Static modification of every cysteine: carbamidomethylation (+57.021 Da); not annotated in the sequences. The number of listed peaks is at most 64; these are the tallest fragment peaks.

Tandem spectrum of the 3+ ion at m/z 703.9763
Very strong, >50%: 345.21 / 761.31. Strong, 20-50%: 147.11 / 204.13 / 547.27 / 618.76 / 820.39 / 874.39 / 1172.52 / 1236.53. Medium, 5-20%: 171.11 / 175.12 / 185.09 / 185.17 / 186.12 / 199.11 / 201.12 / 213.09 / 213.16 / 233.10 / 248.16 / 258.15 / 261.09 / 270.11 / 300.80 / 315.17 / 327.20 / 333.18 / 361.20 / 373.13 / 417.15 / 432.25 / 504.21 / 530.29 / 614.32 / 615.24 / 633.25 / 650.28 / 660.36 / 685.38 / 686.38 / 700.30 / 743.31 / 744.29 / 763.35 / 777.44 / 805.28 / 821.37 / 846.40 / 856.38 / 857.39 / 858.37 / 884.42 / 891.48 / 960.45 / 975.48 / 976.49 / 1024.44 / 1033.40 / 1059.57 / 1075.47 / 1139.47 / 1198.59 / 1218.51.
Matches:
#1 MEKDEQIPDGM[Oxidation]CIDVEGK: 0.99
Cleavages seen: 14 of 17
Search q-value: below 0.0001
Protein: Regucalcin (Rgn, Q03336)
Organism: Rattus norvegicus
Measured neutral mass: 2108.907 Da
Residues whose order the peaks leave open: M1-E2, K3-D4, G10-M11
Peak annotations:
147.11 y1
204.13 y2
333.18 y3
432.25 y4
547.27 y5
660.36 y6
820.39 y7
1024.44 y9
1139.47 y10
1236.53 y11
618.76 y11²⁺
261.09 b2
504.21 b4
633.25 b5
761.31 b6
874.39 b7
186.12 y2-H2O
315.17 y3-H2O
960.45 y9-CH4SO
1075.47 y10-CH4SO
1172.52 y11-CH4SO
1218.51 y11-H2O
615.24 b5-H2O
744.29 b6-NH3
856.38 b7-H2O
233.10 a2
846.40 a7
185.09 internal-PD-CO
213.09 internal-PD
258.15 internal-EK
270.11 internal-PDG
373.13 internal-DEQ
417.15 internal-PDGM[Oxidation]
857.39 b7-H2O+i

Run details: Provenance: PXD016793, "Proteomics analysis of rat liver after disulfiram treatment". Sample source (organism): Rattus norvegicus. Experimental condition: strain: Sprague-Dawley; material: liver; treatment: disulfiram; dose: 100 mg/kg body weight; medium: standard diet; time: 12 weeks. Cleavage enzyme: trypsin. Peptides were fragmented with HCD and the spectra were recorded on Q Exactive.